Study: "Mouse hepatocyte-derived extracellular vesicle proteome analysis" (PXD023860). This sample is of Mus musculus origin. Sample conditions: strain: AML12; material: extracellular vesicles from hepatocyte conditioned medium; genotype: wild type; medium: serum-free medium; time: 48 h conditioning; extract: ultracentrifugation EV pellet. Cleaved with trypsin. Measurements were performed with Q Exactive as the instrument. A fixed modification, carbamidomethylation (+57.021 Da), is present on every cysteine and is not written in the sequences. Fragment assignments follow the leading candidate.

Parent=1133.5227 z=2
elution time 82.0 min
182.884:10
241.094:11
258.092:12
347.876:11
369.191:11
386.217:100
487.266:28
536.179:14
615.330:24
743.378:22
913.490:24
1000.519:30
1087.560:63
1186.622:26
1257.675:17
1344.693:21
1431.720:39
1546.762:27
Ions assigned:
386.22 → y4
487.27 → y5
615.33 → y7
743.38 → y8
913.49 → y10
1000.52 → y11
1087.56 → y12
1186.62 → y13
1257.68 → y14
1344.69 → y15
1431.72 → y16
1546.76 → y17
369.19 → y4-NH3
258.09 → internal-PC
Leading candidate: NQGPCYDSSAVSSGIQGATPGGR
How sure: confident
Also possible: n/a
Modified residues: only the fixed ones
Monoisotopic mass: 2265.0080 Da
Precursor error: +10.1 ppm
Bond coverage: 12 of 22
Measured neutral mass: 2265.031 Da
Residues whose order the peaks leave open: N1-Y6, G14-I15, G17-A18, P20-R23